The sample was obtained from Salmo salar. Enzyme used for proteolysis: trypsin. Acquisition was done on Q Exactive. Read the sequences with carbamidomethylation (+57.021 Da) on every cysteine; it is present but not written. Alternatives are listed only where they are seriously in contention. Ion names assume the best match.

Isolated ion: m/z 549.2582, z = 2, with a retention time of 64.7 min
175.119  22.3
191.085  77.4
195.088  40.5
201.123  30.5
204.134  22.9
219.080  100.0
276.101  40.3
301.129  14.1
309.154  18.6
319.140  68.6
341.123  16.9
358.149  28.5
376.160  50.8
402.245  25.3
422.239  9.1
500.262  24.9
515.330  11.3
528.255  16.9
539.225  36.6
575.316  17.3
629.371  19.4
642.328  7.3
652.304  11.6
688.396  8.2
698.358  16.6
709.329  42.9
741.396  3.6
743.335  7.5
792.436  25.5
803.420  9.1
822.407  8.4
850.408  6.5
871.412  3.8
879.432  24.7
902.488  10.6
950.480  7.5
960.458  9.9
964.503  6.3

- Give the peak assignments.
  - 319.140: y2 +HY
- 376.160: y3 +G
- 539.225: y4 +Y
- 652.304: y5 +L
- 709.329: y6 +G
- 822.407: y7 +L
- 879.432: y8 +G
- 950.480: y9 +A
- 219.080: b2 +M[Oxidation]A
- 276.101: b3 +G
- 301.129: y2-H2O
- 358.149: y3-H2O
- 191.085: a2
- 195.088: internal GH

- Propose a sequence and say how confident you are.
  M[Oxidation]AGLGLYGHY, 0.99

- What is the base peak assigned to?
  m/z 219.080 is b2: the first 2 residues (MA), charge 1+.

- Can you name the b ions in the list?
  b2 and b3.

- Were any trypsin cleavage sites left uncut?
  No missed sites.